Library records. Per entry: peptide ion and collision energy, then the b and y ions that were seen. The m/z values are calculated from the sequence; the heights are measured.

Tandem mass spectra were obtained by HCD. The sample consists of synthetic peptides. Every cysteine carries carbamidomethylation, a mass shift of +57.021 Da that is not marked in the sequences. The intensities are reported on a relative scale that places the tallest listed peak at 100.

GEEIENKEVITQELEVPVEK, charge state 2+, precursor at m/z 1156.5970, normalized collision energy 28
472.277 : 100 <y4>, 1028.490 : 15 <b9>, 942.502 : 15 <y16^2>, 942.514 : 15 <y8>, 1171.620 : 14 <y10>, 1284.705 : 13 <y11>, 1141.573 : 11 <b10>, 571.345 : 11 <y5>
1383.773 : 9 <y12>, 929.421 : 9 <b8>, 1840.917 : 8 <b16>, 276.155 : 8 <y2>, 700.388 : 7 <y6>, 877.980 : 7 <y15^2>, 1512.816 : 7 <y13>, 316.114 : 4 <b3>
999.044 : 4 <y17^2>, 871.428 : 3 <b15^2>, 558.241 : 3 <b5>, 813.472 : 3 <y7>, 800.378 : 3 <b7>, 1070.573 : 2 <y9>, 1063.565 : 2 <y18^2>

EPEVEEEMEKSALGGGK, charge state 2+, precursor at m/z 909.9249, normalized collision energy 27
845.404 : 100 <y16^2>, 318.177 : 84 <y4>, 1364.636 : 70 <y13>, 1235.594 : 63 <y12>, 732.356 : 60 <y14^2>, 977.508 : 57 <y10>, 589.330 : 53 <y7>, 1106.551 : 50 <y11>
717.425 : 43 <y8>, 796.877 : 40 <y15^2>, 846.468 : 37 <y9>, 431.261 : 31 <y5>, 682.822 : 28 <y13^2>, 455.214 : 24 <b4>, 261.156 : 23 <y3>, 502.298 : 20 <y6>
1463.705 : 19 <y14>, 584.256 : 19 <b5>, 356.145 : 17 <b3>, 1102.424 : 16 <b9>, 204.134 : 16 <y2>, 713.299 : 15 <b6>, 842.341 : 15 <b7>, 973.382 : 13 <b8>
618.300 : 12 <y12^2>, 227.103 : 9 <b2>, 147.113 : 9 <y1>, 1501.673 : 9 <b13>, 553.779 : 8 <y11^2>, 1230.519 : 4 <b10>, 836.872 : 4 <b16^2>, 1388.589 : 4 <b12>
1317.552 : 3 <b11>

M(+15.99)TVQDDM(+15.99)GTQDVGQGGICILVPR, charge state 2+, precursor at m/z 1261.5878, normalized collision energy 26
272.172 : 100 <y2>, 1169.646 : 27 <y11>, 371.240 : 25 <y3>, 984.566 : 15 <y9>, 757.439 : 14 <y6>, 484.324 : 14 <y4>, 249.090 : 7 <b2>, 1268.714 : 7 <y12>
1383.741 : 6 <y13>, 348.159 : 6 <b3>, 175.119 : 5 <y1>, 1353.530 : 4 <b12>, 476.217 : 4 <b4>, 591.244 : 4 <b5>, 597.408 : 4 <y5>, 927.544 : 4 <y8>
1112.625 : 4 <y10>, 1254.461 : 3 <b11>, 1669.869 : 3 <y16>, 1511.800 : 3 <y14>, 706.271 : 2 <b6>, 1011.376 : 1 <b9>, 853.307 : 1 <b7>

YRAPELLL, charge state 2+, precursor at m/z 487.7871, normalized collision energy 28
730.388 : 100 <b6>, 843.472 : 34 <b7>, 617.304 : 34 <b5>, 132.102 : 30 <y1>, 245.186 : 23 <y2>, 365.698 : 17 <b6^2>, 422.240 : 10 <b7^2>, 309.156 : 4 <b5^2>
391.209 : 2 <b3>, 320.172 : 2 <b2>, 358.270 : 1 <y3>, 584.365 : 1 <y5>, 655.403 : 1 <y6>, 244.634 : 1 <b4^2>, 811.504 : 1 <y7>

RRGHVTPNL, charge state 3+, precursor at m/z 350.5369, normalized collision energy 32
354.207 : 100 <b6^2>, 254.149 : 79 <b4^2>, 459.754 : 69 <b8^2>, 303.683 : 47 <b5^2>, 132.102 : 30 <y1>, 507.290 : 18 <b4>, 370.231 : 9 <b3>, 402.733 : 8 <b7^2>
606.358 : 4 <b5>, 246.145 : 4 <y2>, 313.210 : 3 <b2>, 343.198 : 2 <y3>, 157.108 : 1 <b2^2>

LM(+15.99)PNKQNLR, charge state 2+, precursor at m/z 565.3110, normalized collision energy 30
869.495 : 100 <y7>, 435.251 : 55 <y7^2>, 261.127 : 13 <b2>, 508.769 : 11 <y8^2>, 530.305 : 5 <y4>, 658.399 : 4 <y5>, 772.442 : 3 <y6>, 386.725 : 2 <y6^2>
175.119 : 2 <y1>, 402.246 : 1 <y3>, 288.203 : 1 <y2>

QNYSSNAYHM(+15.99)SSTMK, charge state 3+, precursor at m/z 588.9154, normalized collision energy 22
680.287 : 100 <y12^2>, 636.771 : 70 <y11^2>, 761.819 : 63 <y13^2>, 593.255 : 25 <y10^2>, 536.234 : 16 <y9^2>, 818.840 : 13 <y14^2>, 243.109 : 12 <b2>, 500.715 : 10 <y8^2>
419.183 : 10 <y7^2>, 147.113 : 7 <y1>, 700.300 : 7 <y6>, 406.172 : 6 <b3>, 837.359 : 3 <y7>

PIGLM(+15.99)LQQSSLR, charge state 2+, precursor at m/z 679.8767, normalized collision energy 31
1148.609 : 100 <y10>, 831.468 : 52 <y7>, 268.166 : 52 <b3>, 211.144 : 51 <b2>, 718.384 : 48 <y6>, 978.504 : 40 <y8>, 590.326 : 32 <y5>, 462.267 : 24 <y4>
631.350 : 24 <y11^2>, 381.250 : 24 <b4>, 528.285 : 16 <b5>, 175.119 : 15 <y1>, 375.235 : 11 <y3>, 1091.588 : 10 <y9>, 489.755 : 9 <y8^2>, 641.369 : 8 <b6>
1261.693 : 7 <y11>, 574.808 : 6 <y10^2>, 546.298 : 6 <y9^2>, 769.428 : 5 <b7>, 288.203 : 5 <y2>, 897.486 : 4 <b8>, 1071.550 : 2 <b10>, 984.518 : 1 <b9>

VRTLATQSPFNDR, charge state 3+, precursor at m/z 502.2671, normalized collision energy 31
648.310 : 100 <y5>, 324.659 : 55 <y5^2>, 541.346 : 44 <b5>, 735.342 : 44 <y6>, 551.257 : 31 <y4>, 642.393 : 22 <b6>, 175.119 : 21 <y1>, 770.452 : 19 <b7>
857.484 : 14 <b8>, 404.189 : 11 <y3>, 470.309 : 11 <b4>, 429.246 : 9 <b8^2>, 368.175 : 8 <y6^2>, 321.700 : 7 <b6^2>, 703.363 : 6 <y12^2>, 863.401 : 4 <y7>
290.146 : 3 <y2>, 357.224 : 3 <b3>, 271.176 : 3 <b5^2>

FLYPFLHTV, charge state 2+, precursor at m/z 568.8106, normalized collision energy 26
713.398 : 100 <y6>, 261.160 : 93 <b2>, 876.461 : 61 <y7>, 438.734 : 41 <y7^2>, 357.203 : 19 <y6^2>, 356.193 : 14 <y3>, 424.223 : 13 <b3>, 495.276 : 10 <y8^2>
616.345 : 7 <y5>, 469.277 : 5 <y4>, 989.545 : 4 <y8>, 521.276 : 1 <b4>, 308.676 : 1 <y5^2>, 110.071 : 1 <imm H>, 918.487 : 1 <b7>, 781.428 : 1 <b6>
118.086 : 1 <y1>, 459.747 : 1 <b7^2>, 510.271 : 1 <b8^2>

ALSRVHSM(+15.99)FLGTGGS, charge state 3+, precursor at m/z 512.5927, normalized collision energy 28
523.266 : 100 <b9^2>, 106.050 : 78 <y1>, 608.319 : 72 <b11^2>, 579.808 : 67 <b10^2>, 715.864 : 57 <b14^2>, 687.353 : 53 <b13^2>, 163.071 : 39 <y2>, 449.732 : 37 <b8^2>
658.843 : 34 <b12^2>, 664.389 : 26 <b6>, 376.214 : 8 <b7^2>, 185.128 : 6 <b2>, 332.698 : 6 <b6^2>, 751.421 : 6 <b7>, 220.093 : 6 <y3>, 898.456 : 5 <b8>
527.330 : 5 <b5>, 1045.525 : 5 <b9>, 321.140 : 4 <y4>, 1158.609 : 3 <b10>, 428.262 : 3 <b4>

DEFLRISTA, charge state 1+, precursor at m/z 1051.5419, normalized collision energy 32
936.515 : 100 <y8>, 392.145 : 50 <b3>, 807.472 : 38 <y7>, 245.077 : 31 <b2>, 661.330 : 29 <b5>, 505.229 : 14 <b4>, 962.494 : 8 <b8>, 660.404 : 6 <y6>
547.320 : 6 <y5>, 861.446 : 4 <b7>

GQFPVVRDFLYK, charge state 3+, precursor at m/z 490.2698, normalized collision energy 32
568.827 : 100 <y9^2>, 186.087 : 58 <b2>, 642.361 : 56 <y10^2>, 147.113 : 33 <y1>, 310.176 : 32 <y2>, 520.300 : 11 <y8^2>, 940.525 : 10 <y7>, 1039.594 : 10 <y8>
570.329 : 8 <y4>, 470.766 : 4 <y7^2>, 1136.646 : 4 <y9>, 333.156 : 4 <b3>, 423.260 : 4 <y3>, 841.457 : 3 <y6>, 685.356 : 2 <y5>